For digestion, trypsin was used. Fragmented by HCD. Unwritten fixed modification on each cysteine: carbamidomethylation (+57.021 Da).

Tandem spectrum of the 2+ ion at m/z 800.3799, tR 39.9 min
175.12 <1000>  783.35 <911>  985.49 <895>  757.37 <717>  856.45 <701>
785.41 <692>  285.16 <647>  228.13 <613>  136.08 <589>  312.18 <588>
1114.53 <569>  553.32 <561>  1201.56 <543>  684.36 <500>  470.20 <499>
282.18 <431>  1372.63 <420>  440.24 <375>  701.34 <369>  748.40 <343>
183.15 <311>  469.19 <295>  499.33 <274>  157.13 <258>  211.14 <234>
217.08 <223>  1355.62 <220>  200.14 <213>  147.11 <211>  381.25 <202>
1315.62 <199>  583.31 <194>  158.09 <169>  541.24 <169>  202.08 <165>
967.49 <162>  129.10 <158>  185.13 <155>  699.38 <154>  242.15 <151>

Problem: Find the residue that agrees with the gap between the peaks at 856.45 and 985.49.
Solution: Between the peaks lies a gap of 129.04, matching glutamate (E), for which the residue mass is 129.04.

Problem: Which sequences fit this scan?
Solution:
#1 (carb)-ALGNSEEATMLQHR: confident, 99%

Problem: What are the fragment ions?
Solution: 158.09 y1-NH3 | 175.12 y1 | 200.14 a2 | 202.08 int NS | 217.08 int SE | 228.13 b2 | 242.15 int LQ | 285.16 b3 | 312.18 y2 | 440.24 y3 | 553.32 y4 | 684.36 y5 | 785.41 y6 | 856.45 y7 | 967.49 y8-H2O | 985.49 y8 | 1114.53 y9 | 1201.56 y10 | 1372.63 y12

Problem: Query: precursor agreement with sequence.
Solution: Compared with the calculated m/z (800.3808), the error amounts to -1.2 ppm.

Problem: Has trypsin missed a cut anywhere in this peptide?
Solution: Missed cleavages: none.

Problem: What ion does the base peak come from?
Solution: The peak at m/z 175.12 is assigned to y1, which represents the last residue (R), charge 1+.

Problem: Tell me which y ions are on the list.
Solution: y1, y2, y3, y4, y5, y6, y7, y8, y9, y10 and y12.